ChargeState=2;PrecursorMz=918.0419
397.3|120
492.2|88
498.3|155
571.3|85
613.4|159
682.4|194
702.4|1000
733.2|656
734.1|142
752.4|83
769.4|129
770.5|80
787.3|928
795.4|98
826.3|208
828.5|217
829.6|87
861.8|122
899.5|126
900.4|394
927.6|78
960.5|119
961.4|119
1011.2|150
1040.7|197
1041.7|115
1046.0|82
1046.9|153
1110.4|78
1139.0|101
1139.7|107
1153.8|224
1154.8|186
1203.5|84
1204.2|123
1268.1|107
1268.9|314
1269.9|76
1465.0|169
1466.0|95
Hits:
1) LAGEPVDILVNQRIVAK (prob. 99%)
Modified residues: none; Elemental formula: C82H143N23O24; Calculated monoisotopic mass: 1834.0676 Da; Error: +0.9 ppm; Cleavages seen: 8 of 16; Source protein: Flagellar motor switch phosphatase FliY (fliY, P24073); Organism: Bacillus subtilis; Measured neutral mass: 1834.069 Da
Matched peaks: {"828.5": "y7+", "927.6": "y8+", "1040.7": "y9+", "1153.8": "y10+", "1268.9": "y11+", "1465.0": "y13+", "733.2": "y13++", "826.3": "y15++", "861.8": "y16++", "682.4": "b7+", "795.4": "b8+", "829.6": "y7+ isotope", "1041.7": "y9+ isotope", "1154.8": "y10+ isotope", "1269.9": "y11+ isotope", "1466.0": "y13+ isotope"}

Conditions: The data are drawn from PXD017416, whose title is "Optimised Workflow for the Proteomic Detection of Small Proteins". Taxonomy: Bacillus subtilis subsp. subtilis str. 168. Conditions of this sample: strain: 168 trp+; material: cells (intracellular proteins); extract: Lys-C digest; method: LTQ Orbitrap Elite, CID. The fragments were produced by CID. Fragments were measured at unit resolution, so match them within 0.5 m/z.